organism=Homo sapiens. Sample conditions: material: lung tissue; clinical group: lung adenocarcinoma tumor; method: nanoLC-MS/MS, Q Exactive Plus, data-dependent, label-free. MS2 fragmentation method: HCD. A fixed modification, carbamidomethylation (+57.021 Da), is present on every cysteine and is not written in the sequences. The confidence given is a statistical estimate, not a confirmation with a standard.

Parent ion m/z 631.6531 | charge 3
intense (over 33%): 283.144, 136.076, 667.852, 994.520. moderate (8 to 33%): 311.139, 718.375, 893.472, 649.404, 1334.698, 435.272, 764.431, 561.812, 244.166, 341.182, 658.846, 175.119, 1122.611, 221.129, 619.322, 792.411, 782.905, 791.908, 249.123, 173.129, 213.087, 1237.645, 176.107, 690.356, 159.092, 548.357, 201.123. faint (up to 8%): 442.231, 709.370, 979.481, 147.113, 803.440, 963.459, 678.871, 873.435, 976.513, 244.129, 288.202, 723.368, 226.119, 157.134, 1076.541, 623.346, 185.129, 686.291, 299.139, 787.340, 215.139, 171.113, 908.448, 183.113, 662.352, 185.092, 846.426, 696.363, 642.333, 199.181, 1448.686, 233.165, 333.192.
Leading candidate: FYFTPN[Deamidated]KTEDTIFLR (high)
PTMs: deamidation on N6 | Molecular formula: C90H129N19O26 | Backbone bonds with an ion: 14 of 14 | Order taken from the database: none
Fragment ions:
imm. Y 136.08
y1 175.12
int(PN[Deamidated]-CO) 185.09
int(PN[Deamidated]) 213.09
int(TI) 215.14
int(FT-CO) 221.13
int(N[Deamidated]K) 244.13
int(FT) 249.12
a2 283.14
y2 288.20
b2 311.14
int(PN[Deamidated]K) 341.18
y3 435.27
int(TPN[Deamidated]K) 442.23
y4 548.36
y9^2 561.81
y10^2 619.32
y5 649.40
y11-H2O^2 658.85
y11^2 667.85
y12-H2O^2 709.37
y12^2 718.38
y6 764.43
y13-H2O^2 782.91
y13^2 791.91
y13^2 iso1 792.41
y14^2 873.44
y7 893.47
y8-H2O 976.51
y8 994.52
y9 1122.61
y10 1237.65
y11 1334.70